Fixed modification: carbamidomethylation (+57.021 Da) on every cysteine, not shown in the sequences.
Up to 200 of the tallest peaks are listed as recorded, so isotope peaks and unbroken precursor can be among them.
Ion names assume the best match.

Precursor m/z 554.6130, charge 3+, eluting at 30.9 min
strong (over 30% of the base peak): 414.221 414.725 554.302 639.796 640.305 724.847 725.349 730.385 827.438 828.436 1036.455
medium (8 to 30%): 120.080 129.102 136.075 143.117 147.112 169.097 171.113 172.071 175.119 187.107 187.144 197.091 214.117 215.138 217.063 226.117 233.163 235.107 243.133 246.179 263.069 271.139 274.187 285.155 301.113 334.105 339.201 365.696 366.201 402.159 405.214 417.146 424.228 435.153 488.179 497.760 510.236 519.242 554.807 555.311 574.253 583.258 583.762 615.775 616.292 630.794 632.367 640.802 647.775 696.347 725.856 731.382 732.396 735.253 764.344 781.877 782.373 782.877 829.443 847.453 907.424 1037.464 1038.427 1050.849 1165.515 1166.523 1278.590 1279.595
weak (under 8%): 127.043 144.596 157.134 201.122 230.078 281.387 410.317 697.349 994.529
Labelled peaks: 129.10: y_1-18, 147.11: y_1, 197.09: b_2-17, 214.12: b_2, 271.14: b_3, 285.16: internal NGI, 365.70: y_6-17^2+, 574.25: y_9-18^2+, 583.26: y_9^2+, 583.76: y_9^2+ iso1, 630.79: y_10-18^2+, 632.37: y_5, 639.80: y_10^2+, 696.35: y_11^2+, 724.85: y_12^2+, 725.35: y_12^2+ iso1, 725.86: y_12^2+ iso2, 730.39: y_6-17, 731.38: y_6-17 iso1, 781.88: y_13^2+, 782.37: y_13^2+ iso1, 782.88: y_13^2+ iso2, 907.42: y_7, 1036.46: y_8, 1037.46: y_8 iso1, 1165.52: y_9, 1166.52: y_9 iso1, 1278.59: y_10, 1279.60: y_10 iso1
Likeliest peptide: VNGILEECDTLRDK, probability 0.99
PTMs: only the fixed ones
Share of listed intensity explained: 37%
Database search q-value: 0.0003
From protein: Cysteine--tRNA ligase, cytoplasmic (cars-1, O76618)
Taxon: Caenorhabditis elegans
Order not fixed by the main ion series: C8-D9, T10-D13

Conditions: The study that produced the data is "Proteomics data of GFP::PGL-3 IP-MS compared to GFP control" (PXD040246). Derived from Caenorhabditis elegans. The sample was digested using trypsin. The instrument in this experiment was Orbitrap Exploris 480; ions were fragmented by HCD.